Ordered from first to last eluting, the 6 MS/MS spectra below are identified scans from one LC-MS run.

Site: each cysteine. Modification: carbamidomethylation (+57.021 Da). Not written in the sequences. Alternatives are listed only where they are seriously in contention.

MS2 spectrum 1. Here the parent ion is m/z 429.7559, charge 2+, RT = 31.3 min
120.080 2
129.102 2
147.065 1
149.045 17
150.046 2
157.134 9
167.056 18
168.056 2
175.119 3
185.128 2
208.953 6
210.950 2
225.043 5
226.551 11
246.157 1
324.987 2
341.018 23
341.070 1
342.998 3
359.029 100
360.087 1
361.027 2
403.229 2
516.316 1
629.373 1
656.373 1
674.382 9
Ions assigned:
ion	m/z
a2	157.134
y1	175.119
b2	185.128
y3	403.229
y4	516.316
y6-H2O	656.373
y6	674.382
Sequences that fit:
  ALGTLVER - very likely, 90%
Error: +0.2 ppm | Neutral mass: 857.497 Da

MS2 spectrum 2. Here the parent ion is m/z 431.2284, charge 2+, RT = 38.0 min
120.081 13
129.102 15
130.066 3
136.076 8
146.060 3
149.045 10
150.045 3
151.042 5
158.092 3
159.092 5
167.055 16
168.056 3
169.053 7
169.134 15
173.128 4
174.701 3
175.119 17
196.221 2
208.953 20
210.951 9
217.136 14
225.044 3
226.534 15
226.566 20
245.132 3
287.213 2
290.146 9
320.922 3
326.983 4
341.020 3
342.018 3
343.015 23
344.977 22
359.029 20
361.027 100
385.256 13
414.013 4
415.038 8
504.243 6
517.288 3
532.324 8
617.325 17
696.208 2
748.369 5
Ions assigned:
ion	m/z
y1-NH3	158.092
y1	175.119
a2	217.136
b2	245.132
y2	290.146
y4	504.243
y5	617.325
y6	748.369
Sequences that fit:
  LMIVDDR - near certain, 99%
Error: -0.4 ppm | Neutral mass: 860.442 Da

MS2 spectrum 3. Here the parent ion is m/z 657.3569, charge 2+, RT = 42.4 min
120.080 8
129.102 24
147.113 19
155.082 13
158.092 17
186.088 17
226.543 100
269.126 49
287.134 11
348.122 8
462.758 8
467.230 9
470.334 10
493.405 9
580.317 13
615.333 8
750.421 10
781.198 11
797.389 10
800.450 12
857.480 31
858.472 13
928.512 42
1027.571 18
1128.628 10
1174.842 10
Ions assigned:
ion	m/z
y1-H2O	129.102
y1	147.113
int GP	155.082
a2	158.092
b2	186.088
b3-H2O	269.126
b3	287.134
y8	800.450
y9	857.480
y10	928.512
y11	1027.571
y12	1128.628
Sequences that fit:
  NATVAGPGGELSIK - very likely, 90%
Error: +0.4 ppm | From protein: Sin3 associated polypeptide p18 (FOMPIDRAFT_1030248, S8FRC0) | Neutral mass: 1312.699 Da

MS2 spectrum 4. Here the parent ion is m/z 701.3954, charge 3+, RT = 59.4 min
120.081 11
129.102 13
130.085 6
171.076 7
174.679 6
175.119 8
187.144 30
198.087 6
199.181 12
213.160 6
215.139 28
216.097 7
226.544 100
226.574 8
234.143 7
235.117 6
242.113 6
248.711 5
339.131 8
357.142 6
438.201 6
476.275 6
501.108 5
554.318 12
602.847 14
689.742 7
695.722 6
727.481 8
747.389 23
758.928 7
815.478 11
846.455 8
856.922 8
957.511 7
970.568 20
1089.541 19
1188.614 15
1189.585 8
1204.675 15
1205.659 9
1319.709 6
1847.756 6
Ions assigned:
ion	m/z
y1	175.119
b2-H2O	198.087
b2	216.097
b4-NH3	357.142
y9^2	554.318
y10^2	602.847
prec-NH3^3	695.722
y6	727.481
y13^2	758.928
y14^2	815.478
y8	970.568
y10	1204.675
Sequences that fit:
  QSASVIVVNPHNEVLLVQR - very likely, 90%
Error: -0.0 ppm | From protein: Nudix hydrolase domain-containing protein (FOMPIDRAFT_1037232, S8E6M2) | Neutral mass: 2101.164 Da
Another precursor seems to contribute: TLVDQVGVDELSK/2 at m/z 701.87, with b2 215.139, y2 234.143, y4 476.275, y7 747.389, y8 846.455, y10 1089.541, y11 1188.614

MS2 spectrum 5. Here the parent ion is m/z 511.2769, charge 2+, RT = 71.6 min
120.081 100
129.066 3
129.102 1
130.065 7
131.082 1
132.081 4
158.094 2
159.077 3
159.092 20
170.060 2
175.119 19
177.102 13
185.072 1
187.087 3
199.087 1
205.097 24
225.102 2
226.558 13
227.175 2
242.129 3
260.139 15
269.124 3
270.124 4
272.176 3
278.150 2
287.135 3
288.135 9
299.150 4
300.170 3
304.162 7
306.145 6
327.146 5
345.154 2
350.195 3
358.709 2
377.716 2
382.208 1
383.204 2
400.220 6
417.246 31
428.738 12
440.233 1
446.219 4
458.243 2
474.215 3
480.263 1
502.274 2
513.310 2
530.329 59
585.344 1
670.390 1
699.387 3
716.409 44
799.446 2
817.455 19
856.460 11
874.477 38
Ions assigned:
ion	m/z
F immonium	120.081
int GT-CO	131.082
y1-NH3	158.094
int GT	159.077
W immonium	159.092
y1	175.119
a2	177.102
b2-H2O	187.087
b2	205.097
int LL	227.175
int WL-CO	272.176
a3	278.150
y2-NH3	287.135
b3-H2O	288.135
int WL	300.170
y2	304.162
b3	306.145
int GTW-H2O	327.146
int GTW	345.154
y5-NH3^2	350.195
y5^2	358.709
y3-NH3	400.220
y3	417.246
y7-H2O^2	428.738
int GTWL	458.243
b4-H2O	474.215
prec-H2O^2	502.274
y4	530.329
y5-NH3	699.387
y5	716.409
y6-H2O	799.446
y6	817.455
y7-H2O	856.460
y7	874.477
Sequences that fit:
  FGTWLLER - near certain, 99%
Error: -0.0 ppm | Neutral mass: 1020.539 Da

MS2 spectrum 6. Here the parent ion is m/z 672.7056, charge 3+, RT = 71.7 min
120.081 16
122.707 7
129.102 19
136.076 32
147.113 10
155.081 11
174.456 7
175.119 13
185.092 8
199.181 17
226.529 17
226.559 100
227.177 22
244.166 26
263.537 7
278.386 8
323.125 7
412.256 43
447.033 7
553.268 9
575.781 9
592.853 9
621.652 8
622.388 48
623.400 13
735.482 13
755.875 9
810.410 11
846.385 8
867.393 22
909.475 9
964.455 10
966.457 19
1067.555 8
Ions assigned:
ion	m/z
y1-H2O	129.102
y1	147.113
b2-H2O	155.081
y2	244.166
y4	412.256
b11-H2O^2	575.781
y6	622.388
y7	735.482
b8	867.393
b9	966.457
Sequences that fit:
  ATLEHEDAVTTLLPLPAPK - very likely, 90%
Error: +0.5 ppm | Neutral mass: 2015.095 Da

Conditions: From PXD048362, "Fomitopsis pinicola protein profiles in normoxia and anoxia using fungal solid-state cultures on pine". The sample was prepared from Fomitopsis pinicola. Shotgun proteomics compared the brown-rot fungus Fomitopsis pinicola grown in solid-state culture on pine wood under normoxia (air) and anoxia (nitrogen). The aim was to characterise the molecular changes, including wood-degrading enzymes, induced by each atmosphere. Proteins were digested with trypsin. MS used: Orbitrap Exploris 480.